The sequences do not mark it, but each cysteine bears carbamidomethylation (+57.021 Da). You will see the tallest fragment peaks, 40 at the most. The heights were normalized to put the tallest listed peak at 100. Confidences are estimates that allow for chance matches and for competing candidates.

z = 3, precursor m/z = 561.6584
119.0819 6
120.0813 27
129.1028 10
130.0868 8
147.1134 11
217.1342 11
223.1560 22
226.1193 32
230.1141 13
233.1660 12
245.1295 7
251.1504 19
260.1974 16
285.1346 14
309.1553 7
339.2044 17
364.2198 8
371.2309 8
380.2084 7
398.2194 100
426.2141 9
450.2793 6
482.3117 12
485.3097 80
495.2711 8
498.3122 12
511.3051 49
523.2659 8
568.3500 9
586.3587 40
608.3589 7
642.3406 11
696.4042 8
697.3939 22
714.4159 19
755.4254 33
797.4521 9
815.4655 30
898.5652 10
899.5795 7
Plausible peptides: {"IFHIPFLTQTPQLK": "confident"}
Modifications: none
Calculated monoisotopic mass: 1681.9556 Da
Explained intensity: 87%
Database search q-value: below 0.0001
Organism: Gibberella zeae
Matched peaks: 398.2194 = b3; 485.3097 = y4; 511.3051 = b4; 586.3587 = y5; 755.4254 = b6; 226.1193 = int. PQ; 815.4655 = y7; 120.0813 = immonium F; 697.3939 = y6-NH3; 223.1560 = int. HI-CO; 251.1504 = int. HI; 714.4159 = y6; 339.2044 = int. PQL; 260.1974 = y2; 285.1346 = int. FH; 230.1141 = int. TQ; 233.1660 = a2; 217.1342 = int. PF-CO; 147.1134 = y1; 129.1028 = y1-H2O; 797.4521 = y7-H2O; 568.3500 = y5-H2O; 371.2309 = y3-NH3; 130.0868 = y1-NH3; 495.2711 = int. FHIP; 696.4042 = y6-H2O; 380.2084 = b3-H2O; 608.3589 = b5; 245.1295 = int. PF

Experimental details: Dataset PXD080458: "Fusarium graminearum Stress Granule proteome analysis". Material from Fusarium graminearum was analysed. Recorded for this sample: extract: stress granule-enriched fraction. For digestion, trypsin was used. Tandem mass spectra were obtained on Q Exactive.